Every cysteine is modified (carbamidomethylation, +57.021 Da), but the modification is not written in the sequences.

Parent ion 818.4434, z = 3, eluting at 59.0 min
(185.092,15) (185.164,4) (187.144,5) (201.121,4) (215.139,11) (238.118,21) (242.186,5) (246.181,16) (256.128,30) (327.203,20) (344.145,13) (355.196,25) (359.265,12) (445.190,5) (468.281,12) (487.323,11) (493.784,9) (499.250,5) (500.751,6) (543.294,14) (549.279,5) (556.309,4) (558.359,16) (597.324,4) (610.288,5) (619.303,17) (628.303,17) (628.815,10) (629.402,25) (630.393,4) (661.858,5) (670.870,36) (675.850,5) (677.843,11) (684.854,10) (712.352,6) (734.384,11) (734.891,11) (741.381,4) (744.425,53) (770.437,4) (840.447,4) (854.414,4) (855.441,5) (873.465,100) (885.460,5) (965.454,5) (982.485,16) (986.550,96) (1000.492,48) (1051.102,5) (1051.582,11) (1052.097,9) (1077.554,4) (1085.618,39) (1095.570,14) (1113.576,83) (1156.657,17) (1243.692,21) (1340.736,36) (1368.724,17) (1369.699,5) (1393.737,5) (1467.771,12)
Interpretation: LKEGQTIDDIPSAVLEDAAQLVK
Conf.: 0.99
Competing matches: none close
Modified residues: none
Elemental formula: C107H181N27O38
Calculated mass: 2452.3061 Da
Error: +0.9 ppm
Bond coverage: 17 of 22
Fragment matches:
246.181: y2
359.265: y3
487.323: y4
558.359: y5
629.402: y6
744.425: y7
873.465: y8
986.550: y9
493.784: y9++
1085.618: y10
1156.657: y11
1243.692: y12
1340.736: y13
670.870: y13++
242.186: b2
556.309: b5
770.437: b7
885.460: b8
1000.492: b9
500.751: b9++
1113.576: b10
684.854: b13++
1467.771: b14
734.384: b14++
855.441: b16++
982.485: b9-H2O
1095.570: b10-H2O
675.850: b13-H2O++
185.092: internal-PS
187.144: internal-TI-CO
215.139: internal-TI
238.118: internal-PSA-H2O
256.128: internal-PSA
344.145: internal-IDD
355.196: internal-PSAV
445.190: internal-TIDD
468.281: internal-PSAVL
597.324: internal-PSAVLE
734.891: b14++ 13C

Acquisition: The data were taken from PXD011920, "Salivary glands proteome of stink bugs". Sample details: material: salivary glands (mature females); extract: soluble protein, trypsin digest. Digestion enzyme: trypsin. Instrument for these spectra: Q Exactive Plus.